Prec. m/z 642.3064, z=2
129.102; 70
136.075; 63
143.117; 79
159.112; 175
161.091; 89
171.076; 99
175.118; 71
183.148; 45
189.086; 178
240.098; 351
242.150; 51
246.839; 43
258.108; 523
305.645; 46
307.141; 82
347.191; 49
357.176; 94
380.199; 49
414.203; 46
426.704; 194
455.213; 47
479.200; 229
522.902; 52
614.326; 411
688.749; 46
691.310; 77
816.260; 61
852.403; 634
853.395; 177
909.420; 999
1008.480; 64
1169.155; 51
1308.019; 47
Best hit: STSVGPLYSGC[Carbamidomethyl]R
Assignment confidence: 99%
Alternative assignments: -
Mods: carbamidomethylation on C11; Theoretical neutral mass: 1282.5976 Da; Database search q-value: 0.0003; Source protein: Mucin-16 (MUC16, Q8WXI7); Precursor neutral mass: 1282.598 Da
Labelled peaks:
y(1) 175.118
y(4) 479.200
y(7) 852.403
y(7)^2 426.704
y(8) 909.420
y(8)^2 455.213
y(9) 1008.480
b(2) 189.086
b(2)-H2O 171.076
b(3)-H2O 258.108
b(4)-H2O 357.176
a(2) 161.091
Y immonium 136.075

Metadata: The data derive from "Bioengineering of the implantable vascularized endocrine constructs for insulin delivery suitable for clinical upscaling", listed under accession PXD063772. Species sampled: Homo sapiens. Digest: trypsin. What were the spectra measured on? Q Exactive.